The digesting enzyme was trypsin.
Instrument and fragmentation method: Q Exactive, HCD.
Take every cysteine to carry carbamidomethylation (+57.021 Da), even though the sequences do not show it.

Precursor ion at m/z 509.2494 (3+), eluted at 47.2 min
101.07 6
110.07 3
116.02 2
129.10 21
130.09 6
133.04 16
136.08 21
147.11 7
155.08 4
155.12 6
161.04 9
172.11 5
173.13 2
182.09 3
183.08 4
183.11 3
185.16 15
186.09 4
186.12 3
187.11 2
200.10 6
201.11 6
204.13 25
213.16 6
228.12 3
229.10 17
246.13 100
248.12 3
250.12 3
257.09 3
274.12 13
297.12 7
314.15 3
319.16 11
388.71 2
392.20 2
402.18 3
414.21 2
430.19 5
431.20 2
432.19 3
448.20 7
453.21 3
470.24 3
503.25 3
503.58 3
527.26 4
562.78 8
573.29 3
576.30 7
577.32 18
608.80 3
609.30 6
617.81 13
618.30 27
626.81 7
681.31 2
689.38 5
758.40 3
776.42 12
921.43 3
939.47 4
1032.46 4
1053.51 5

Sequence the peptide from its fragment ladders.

The precursor is at m/z 509.2494, its charge is 3+, and its neutral mass is 1524.726 Da.

y ladder from the C-terminus, baseline water + proton = 19.018:
y1 147.11: +128.09 = K
y2 204.13: +57.02 = G
y3 319.16: +115.03 = tentatively D
y4 448.20: +129.04 = E
y5 576.30: +128.10 = K
y6 689.38: +113.08 = L/I
y7 776.42: +87.04 = S
y8 939.47: +163.05 = Y
y9 1053.51: +114.04 = N
Step from the final y ion to the whole peptide (MH+): 472.22 = an open gap

We read the b series from the N-terminus, starting from a proton (1.007):
b2 274.12: +273.11 = a mass that would fit C(+57.02) + L/I, or S + W
b3 402.18: +128.06 = Q

Across the two ladders, b 402.18 to the complement of y 1053.51: 71.05 = A

These steps get as far as <gap 273.11>QANYSLKE<gap 115.03>GK, leaving the gaps open. Leu and Ile weigh the same, so both are written L.

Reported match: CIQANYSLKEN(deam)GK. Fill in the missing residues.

The gap of 273.11 is C(cam)I, calculated 273.115.
The gap of 115.03 is N(deam), calculated 115.027.
Its calculated mass is 1524.724 Da, and the precursor gives 1524.726.

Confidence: 0.99
Peaks accounted for: immonium Q (101.07), y1-18 (129.10), y1-17 (130.09), a1 (133.04), immonium Y (136.08), y1 (147.11), int QA-28 (172.11), int AN (186.09), y2-18 (186.12), y2-17 (187.11), int QA (200.10), y2 (204.13), a2 (246.13), b2 (274.12), int QAN (314.15), y3 (319.16), y7^2+ (388.71), b3 (402.18), y4-18 (430.19), y4 (448.20), y8^2+ (470.24), precursor-18^3+ (503.25), precursor-18^3+ isotope (503.58), y9^2+ (527.26), y10^2+ (562.78), y5 (576.30), y11-18^2+ (617.81), y11-17^2+ (618.30), y11^2+ (626.81), b12-18^2+ (681.31), y6 (689.38), y7-18 (758.40), y7 (776.42), y8 (939.47), y9 (1053.51)